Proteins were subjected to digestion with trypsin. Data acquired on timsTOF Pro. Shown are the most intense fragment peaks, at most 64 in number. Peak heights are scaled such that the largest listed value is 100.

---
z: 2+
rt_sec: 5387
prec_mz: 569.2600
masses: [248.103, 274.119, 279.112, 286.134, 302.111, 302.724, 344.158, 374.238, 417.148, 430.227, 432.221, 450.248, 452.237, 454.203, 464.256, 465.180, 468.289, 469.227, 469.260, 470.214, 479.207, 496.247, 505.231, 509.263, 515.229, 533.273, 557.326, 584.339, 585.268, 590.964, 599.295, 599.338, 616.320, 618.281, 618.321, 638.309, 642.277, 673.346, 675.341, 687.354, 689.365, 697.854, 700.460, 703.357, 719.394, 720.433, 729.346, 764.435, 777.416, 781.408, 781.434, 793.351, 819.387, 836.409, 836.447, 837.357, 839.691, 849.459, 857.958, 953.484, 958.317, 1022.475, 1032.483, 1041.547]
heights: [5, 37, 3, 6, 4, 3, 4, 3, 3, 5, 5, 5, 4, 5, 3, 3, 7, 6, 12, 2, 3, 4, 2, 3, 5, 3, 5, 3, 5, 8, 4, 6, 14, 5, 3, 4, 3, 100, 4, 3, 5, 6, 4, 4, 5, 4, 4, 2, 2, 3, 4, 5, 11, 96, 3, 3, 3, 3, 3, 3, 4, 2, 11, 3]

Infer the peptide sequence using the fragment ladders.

With a charge of 2+, the precursor at m/z 569.2600 amounts to 1136.505 Da as a neutral molecule.

y ladder (C-terminus first), start = water + proton (19.018):
y 469.260: +450.242 = an open gap
y 616.320: +147.060 = F
y 673.346: +57.026 = G
y 836.409: +163.063 = Y
y 1022.475: +186.066 = W
MH+ exceeds the last y ion by 115.04, corresponding to D

b ladder, starting at 1.007 for a proton, read from the N-terminus:
b2 302.111: +301.104 = a gap that could be D + W
b3 465.180: +163.069 = Y

From these steps alone: DWYGF(450.242 Da).

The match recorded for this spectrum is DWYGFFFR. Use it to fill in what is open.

The gap of 450.242 is FFR, calculated 450.238.
Peptide mass: 1136.508 Da (calculated).

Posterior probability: 0.99
Assignments: 274.119 a2, 302.111 b2, 452.237 y3-NH3, 465.180 b3, 469.260 y3, 515.229 int(YGFF), 599.295 y4-NH3, 616.320 y4, 673.346 y5, 819.387 y6-NH3, 836.409 y6, 1022.475 y7